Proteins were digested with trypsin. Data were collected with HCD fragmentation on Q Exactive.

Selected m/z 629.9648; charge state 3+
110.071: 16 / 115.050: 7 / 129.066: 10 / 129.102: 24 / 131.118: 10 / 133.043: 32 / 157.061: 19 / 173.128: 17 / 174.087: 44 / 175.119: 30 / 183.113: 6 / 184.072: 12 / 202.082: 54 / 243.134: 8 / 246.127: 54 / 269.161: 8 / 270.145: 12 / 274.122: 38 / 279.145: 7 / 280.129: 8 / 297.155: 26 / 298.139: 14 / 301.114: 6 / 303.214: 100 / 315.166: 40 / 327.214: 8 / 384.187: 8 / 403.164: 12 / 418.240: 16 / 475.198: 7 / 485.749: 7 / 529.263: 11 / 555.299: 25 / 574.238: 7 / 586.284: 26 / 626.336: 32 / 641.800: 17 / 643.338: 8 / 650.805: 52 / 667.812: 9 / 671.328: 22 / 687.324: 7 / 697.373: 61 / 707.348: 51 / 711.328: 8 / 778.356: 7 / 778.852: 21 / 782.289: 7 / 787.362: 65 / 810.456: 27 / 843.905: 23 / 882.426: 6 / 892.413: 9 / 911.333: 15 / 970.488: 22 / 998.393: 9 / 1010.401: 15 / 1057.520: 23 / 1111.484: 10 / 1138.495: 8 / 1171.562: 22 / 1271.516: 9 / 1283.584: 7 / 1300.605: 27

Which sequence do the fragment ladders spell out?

Precursor m/z 629.9648 at 3+ works out to 1886.873 Da neutral mass.

We read the y series from the C-terminus, starting from water plus a proton (19.018):
y1 175.119: +156.101 = R
y2 303.214: +128.095 = K
y3 418.240: +115.026 = D
y4 555.299: +137.059 = H
y5 626.336: +71.037 = A
y6 697.373: +71.037 = A
y7 810.456: +113.083 = L/I
y8 970.488: +160.032 = C(+57.02)
y9 1057.520: +87.032 = S
y10 1171.562: +114.042 = N
y11 1300.605: +129.043 = E
Delta (MH+ - last y): 587.27 = an unresolved gap

b ladder (N-terminus first), start = proton (1.007):
b2 202.082: +201.075 = a gap that fits N + S (order open)
b3 315.166: +113.084 = L/I
b4 475.198: +160.032 = C(+57.02)

From b 475.198, y 1300.605 and the neutral mass: 113.08 = L/I

Reading, N- to C-terminus: <gap 201.075>LC(+57.02)LENSC(+57.02)LAAHDKR (unresolved stretches are given as masses). Any L could be I.

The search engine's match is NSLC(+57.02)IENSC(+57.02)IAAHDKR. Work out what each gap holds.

NS weighs 201.075, for the gap of 201.075.
The whole peptide comes to 1886.873 Da, against 1886.873 measured.

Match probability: 0.99
Peaks accounted for: 175.119 -> y1, 303.214 -> y2, 418.240 -> y3, 555.299 -> y4, 626.336 -> y5, 697.373 -> y6, 810.456 -> y7, 970.488 -> y8, 485.749 -> y8(2+), 1057.520 -> y9, 529.263 -> y9(2+), 1171.562 -> y10, 586.284 -> y10(2+), 1300.605 -> y11, 650.805 -> y11(2+), 707.348 -> y12(2+), 787.362 -> y13(2+), 843.905 -> y14(2+), 202.082 -> b2, 315.166 -> b3, 475.198 -> b4, 1283.584 -> y11-NH3, 641.800 -> y11-H2O(2+), 778.356 -> y13-H2O(2+), 778.852 -> y13-NH3(2+), 184.072 -> b2-H2O, 297.155 -> b3-H2O, 298.139 -> b3-NH3, 174.087 -> a2, 243.134 -> internal-IE, 246.127 -> internal-LC(+57.02)-CO, 274.122 -> internal-LC(+57.02), 403.164 -> internal-C(+57.02)IE, 110.071 -> imm H, 133.043 -> imm C(cam)